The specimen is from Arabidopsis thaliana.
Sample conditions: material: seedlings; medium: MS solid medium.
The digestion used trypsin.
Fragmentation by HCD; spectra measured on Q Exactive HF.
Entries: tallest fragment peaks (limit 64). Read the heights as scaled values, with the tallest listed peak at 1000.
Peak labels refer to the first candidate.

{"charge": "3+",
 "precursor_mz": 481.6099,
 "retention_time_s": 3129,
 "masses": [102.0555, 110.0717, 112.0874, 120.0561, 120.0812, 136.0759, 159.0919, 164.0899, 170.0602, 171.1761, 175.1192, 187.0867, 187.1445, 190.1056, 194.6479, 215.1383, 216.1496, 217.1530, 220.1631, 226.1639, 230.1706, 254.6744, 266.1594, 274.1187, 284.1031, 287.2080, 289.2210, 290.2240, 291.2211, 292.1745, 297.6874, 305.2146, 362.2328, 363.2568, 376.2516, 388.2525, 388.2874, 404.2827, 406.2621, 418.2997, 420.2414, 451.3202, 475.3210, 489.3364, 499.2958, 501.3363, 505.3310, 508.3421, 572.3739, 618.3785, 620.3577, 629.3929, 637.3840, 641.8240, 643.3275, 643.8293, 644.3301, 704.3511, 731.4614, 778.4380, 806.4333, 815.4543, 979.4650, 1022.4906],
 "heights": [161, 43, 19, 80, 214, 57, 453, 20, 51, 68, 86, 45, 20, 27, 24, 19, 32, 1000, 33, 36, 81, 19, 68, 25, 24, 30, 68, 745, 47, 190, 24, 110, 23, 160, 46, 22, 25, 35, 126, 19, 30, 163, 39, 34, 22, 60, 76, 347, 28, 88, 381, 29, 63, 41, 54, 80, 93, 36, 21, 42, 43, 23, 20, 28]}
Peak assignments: y1 451.32, y1^2 226.16, y2 508.34, y2^2 254.67, y3 637.38, b1 406.26, b2 505.33, b3 620.36, b4 806.43, a4 778.44, imm E 102.06, imm W 159.09, intact tag 305.21
Peptide: [TMTpro]-TVDWEGK[TMTpro]
Conf.: secure
PTMs: a TMTpro tag on the N-terminus and a TMTpro tag on K7
Elemental formula: C53[13C]14H105N11[15N]4O19
Calculated monoisotopic mass: 1441.8062 Da
Explained intensity: 32%
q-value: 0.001